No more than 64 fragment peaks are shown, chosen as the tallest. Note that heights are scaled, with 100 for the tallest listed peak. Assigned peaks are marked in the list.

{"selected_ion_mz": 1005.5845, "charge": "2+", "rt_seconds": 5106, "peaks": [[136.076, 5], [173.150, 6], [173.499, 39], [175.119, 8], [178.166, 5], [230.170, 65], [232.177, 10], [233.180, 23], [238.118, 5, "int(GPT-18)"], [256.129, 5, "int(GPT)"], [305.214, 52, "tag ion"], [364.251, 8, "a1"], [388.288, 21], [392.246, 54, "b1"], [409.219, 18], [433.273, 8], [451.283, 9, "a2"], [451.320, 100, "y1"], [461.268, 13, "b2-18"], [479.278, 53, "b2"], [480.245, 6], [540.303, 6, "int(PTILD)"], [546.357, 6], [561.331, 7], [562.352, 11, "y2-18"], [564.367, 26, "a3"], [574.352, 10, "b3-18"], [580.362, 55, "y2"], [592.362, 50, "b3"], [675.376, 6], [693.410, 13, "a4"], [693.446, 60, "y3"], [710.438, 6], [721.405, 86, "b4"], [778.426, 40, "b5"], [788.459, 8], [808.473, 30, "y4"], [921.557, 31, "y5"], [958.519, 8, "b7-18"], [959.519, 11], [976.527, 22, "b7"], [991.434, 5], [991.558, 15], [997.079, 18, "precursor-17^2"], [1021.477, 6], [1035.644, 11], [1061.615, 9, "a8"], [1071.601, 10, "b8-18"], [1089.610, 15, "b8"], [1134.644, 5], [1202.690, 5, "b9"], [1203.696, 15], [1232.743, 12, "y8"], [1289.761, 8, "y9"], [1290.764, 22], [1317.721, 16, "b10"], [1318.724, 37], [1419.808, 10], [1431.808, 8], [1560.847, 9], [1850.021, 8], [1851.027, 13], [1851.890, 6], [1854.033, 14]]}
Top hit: (+304.21)-SSLEGPTILDIEK(+304.21)
ID confidence: 0.99
Other possibilities: none
Modified residues: a TMTpro tag on the N-terminus and a TMTpro tag on K13
Chemical formula: C77[13C]14H154N16[15N]4O29
Explained intensity: 65%
Cleavages seen: 11 of 12
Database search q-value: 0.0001
Measured neutral mass: 2009.154 Da
Order not shown by the fragments: P6-T7

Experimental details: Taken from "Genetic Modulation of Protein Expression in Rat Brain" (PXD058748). Species of origin: Rattus norvegicus. Recorded for this sample: material: whole brain. The proteins had been digested by trypsin. The instrument in this experiment was Orbitrap Fusion; ions were fragmented by HCD.